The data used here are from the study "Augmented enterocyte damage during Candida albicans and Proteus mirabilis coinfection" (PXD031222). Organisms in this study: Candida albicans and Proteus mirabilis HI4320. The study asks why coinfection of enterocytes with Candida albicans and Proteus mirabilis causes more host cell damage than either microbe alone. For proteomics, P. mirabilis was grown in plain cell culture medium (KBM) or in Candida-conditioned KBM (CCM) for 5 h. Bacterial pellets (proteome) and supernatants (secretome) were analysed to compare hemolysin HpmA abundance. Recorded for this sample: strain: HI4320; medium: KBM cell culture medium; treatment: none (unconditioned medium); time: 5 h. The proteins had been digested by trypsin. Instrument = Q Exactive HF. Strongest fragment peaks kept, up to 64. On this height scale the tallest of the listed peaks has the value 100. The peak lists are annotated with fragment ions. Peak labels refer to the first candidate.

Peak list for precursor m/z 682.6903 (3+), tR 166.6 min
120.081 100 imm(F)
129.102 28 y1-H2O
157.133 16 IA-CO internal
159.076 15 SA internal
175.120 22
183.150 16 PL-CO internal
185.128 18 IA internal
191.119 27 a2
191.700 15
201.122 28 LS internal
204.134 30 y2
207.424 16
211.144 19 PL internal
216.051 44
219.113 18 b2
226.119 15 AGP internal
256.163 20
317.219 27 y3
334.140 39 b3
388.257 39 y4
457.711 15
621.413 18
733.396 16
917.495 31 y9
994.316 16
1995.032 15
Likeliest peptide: FADIAC[+57.0215]AGPLLSAELEALGK (90%)
Modified residues: carbamidomethylation on C6
Formula: C91H148N22O29S
Precursor mass error: -0.6 ppm
Share of listed intensity explained: 70%
Bond coverage: 6 of 19
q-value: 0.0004
Protein match: Phosphoglycerate kinase (pgk, B4EUH8)
Position in protein: 157-176
Observed mass: 2045.049 Da